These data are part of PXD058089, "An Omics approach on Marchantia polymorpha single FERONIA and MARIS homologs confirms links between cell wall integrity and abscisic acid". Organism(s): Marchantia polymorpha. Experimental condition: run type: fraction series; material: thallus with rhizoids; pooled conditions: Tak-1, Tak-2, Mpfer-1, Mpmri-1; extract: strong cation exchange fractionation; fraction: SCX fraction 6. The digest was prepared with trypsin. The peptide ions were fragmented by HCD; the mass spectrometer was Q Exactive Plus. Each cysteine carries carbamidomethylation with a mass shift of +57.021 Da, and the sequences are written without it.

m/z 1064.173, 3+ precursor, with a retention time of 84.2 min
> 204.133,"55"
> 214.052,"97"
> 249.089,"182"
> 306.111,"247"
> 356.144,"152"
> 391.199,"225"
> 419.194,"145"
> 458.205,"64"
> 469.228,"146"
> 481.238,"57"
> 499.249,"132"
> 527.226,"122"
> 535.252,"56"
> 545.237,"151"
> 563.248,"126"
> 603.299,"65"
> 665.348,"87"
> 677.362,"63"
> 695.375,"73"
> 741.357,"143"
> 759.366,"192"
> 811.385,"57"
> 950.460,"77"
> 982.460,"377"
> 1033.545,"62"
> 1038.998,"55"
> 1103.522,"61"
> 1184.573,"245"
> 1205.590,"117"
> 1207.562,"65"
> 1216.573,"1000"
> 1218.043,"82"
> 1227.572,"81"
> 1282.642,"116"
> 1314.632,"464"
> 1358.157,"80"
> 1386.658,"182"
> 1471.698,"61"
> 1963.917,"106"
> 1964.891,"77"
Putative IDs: {"TM[Oxidation]GLGSPVPEEIPEFGAAADGDADRNM[Oxidation]ILGK": "highly likely, 90%"}
Modifications: oxidation on M2 and oxidation on M27
Chemical formula: C135H216N36O49S2
Calculated monoisotopic mass: 3189.4958 Da
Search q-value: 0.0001
Stretches of unproven order: T1-M2, P7-V8, P9-E10, P13-D20, G21-D22, A23-L29, G30-K31
Interpreted peaks:
* 204.133 = y2
* 249.089 = b2
* 306.111 = b3
* 356.144 = internal PEE
* 391.199 = a4
* 419.194 = b4
* 458.205 = b5-H2O
* 469.228 = internal PEEI
* 499.249 = b6-CH4SO
* 535.252 = a6
* 545.237 = b6-H2O
* 563.248 = b6
* 603.299 = y11 2+
* 665.348 = internal PVPEEI
* 695.375 = b8-CH4SO
* 741.357 = b8-H2O
* 759.366 = b8
* 950.460 = y19-CH4SO 2+
* 982.460 = y19 2+
* 1033.545 = y9
* 1038.998 = y20 2+
* 1103.522 = y21 2+
* 1184.573 = y23-CH4SO 2+
* 1205.590 = y11
* 1207.562 = y23-H2O 2+
* 1216.573 = y23 2+
* 1314.632 = y25 2+
* 1358.157 = y26 2+
* 1386.658 = y27 2+
* 1471.698 = y29 2+
* 1963.917 = y19